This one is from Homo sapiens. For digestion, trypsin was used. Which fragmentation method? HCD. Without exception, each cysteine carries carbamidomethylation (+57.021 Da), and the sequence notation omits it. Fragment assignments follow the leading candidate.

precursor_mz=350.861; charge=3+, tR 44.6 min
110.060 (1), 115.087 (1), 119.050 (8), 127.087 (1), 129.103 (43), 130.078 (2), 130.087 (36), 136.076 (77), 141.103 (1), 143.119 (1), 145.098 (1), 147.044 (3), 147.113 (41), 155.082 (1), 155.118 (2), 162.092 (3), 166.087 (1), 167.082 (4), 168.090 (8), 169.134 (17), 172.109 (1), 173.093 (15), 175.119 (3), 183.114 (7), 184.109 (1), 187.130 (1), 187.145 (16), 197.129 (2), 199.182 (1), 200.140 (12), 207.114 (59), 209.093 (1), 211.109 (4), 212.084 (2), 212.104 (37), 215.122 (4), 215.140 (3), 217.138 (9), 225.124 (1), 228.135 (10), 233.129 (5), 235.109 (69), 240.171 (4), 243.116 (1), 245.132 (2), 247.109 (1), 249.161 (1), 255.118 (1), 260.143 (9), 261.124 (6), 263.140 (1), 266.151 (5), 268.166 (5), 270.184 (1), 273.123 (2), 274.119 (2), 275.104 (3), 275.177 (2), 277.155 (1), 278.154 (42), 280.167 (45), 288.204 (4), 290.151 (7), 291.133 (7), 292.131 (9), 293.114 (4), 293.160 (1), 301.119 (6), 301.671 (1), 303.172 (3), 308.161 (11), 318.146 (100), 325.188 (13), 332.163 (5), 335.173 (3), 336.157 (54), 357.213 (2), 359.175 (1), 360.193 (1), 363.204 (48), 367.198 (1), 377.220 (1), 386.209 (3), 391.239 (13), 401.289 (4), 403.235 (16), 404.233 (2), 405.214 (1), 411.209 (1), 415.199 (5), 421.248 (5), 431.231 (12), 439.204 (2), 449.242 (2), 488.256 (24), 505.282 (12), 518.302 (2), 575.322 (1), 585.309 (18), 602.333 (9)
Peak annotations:
mz,ion
147.113,y1
278.154,y2
391.239,y3
505.282,y4
602.333,y5
301.671,y5²⁺
235.109,b2
336.157,b3
449.242,b4
129.103,y1-H2O
130.087,y1-NH3
260.143,y2-H2O
488.256,y4-NH3
585.309,y5-NH3
293.160,y5-NH3²⁺
318.146,b3-H2O
431.231,b4-H2O
207.114,a2
308.161,a3
421.248,a4
145.098,AT-CO internal
155.082,AT-H2O internal
173.093,AT internal
184.109,PN-CO internal
187.145,TL-CO internal
197.129,TL-H2O internal
200.140,NI-CO internal
212.104,PN internal
215.140,TL internal
217.138,IM-CO internal
228.135,NI internal
245.132,IM internal
325.188,LPN internal
359.175,NIM internal
136.076,immonium Y
Sequence: YATLPNIMK 99%
Modified residues: none; Calculated mass: 1049.5580 Da; Matched intensity: 71%; Bonds covered: 7 of 8; Protein: Electron transfer flavoprotein subunit beta (ETFB, P38117); Residues: 192-200; Observed mass: 1049.561 Da; Residues whose order the peaks leave open: Y1-A2